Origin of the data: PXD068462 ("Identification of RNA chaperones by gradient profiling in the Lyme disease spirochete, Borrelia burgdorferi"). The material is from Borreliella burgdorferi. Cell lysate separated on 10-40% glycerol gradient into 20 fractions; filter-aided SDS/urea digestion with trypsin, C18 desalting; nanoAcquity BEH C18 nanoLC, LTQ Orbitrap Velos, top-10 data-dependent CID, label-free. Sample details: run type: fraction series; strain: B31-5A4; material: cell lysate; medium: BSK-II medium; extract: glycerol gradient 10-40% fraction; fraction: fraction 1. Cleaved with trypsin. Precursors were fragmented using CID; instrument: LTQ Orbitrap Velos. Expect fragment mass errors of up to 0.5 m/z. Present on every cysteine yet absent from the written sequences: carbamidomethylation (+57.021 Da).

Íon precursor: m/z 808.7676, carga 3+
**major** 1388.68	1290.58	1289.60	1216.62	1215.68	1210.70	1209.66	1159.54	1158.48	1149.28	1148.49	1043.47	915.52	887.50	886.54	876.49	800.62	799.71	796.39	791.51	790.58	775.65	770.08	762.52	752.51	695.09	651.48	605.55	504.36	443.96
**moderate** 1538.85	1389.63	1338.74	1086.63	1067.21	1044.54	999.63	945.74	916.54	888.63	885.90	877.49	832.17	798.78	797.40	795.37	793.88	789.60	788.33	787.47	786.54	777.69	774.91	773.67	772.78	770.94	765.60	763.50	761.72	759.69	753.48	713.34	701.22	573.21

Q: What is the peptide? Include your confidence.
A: KYEDLINPIEPIIPSESPKNK, probability 0.90

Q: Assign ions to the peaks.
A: y5+ 573.21 | y7+ +SE 789.60 | y8+ +P 886.54 | y8++ 443.96 | y9+ +I 999.63 | y11+ +PI 1209.66 | y11++ 605.55 | y12+ +E 1338.74 | y14++ +PI 774.91 | y15++ +N 832.17 | y19++ 1067.21 | b6+ 762.52 | b7+ +N 876.49 | b9+ +PI 1086.63 | b10+ +E 1215.68 | b12++ +PI 713.34 | b13+ +I 1538.85 | b13++ 770.08 | b7+ isotope 877.49 | y8+ isotope 887.50 | y11+ isotope 1210.70 | b10+ isotope 1216.62

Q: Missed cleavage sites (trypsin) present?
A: Count: 2. Location: after K1 and K19.

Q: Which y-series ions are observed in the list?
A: y5, y7, y8, y9, y11, y12, y14, y15 and y19.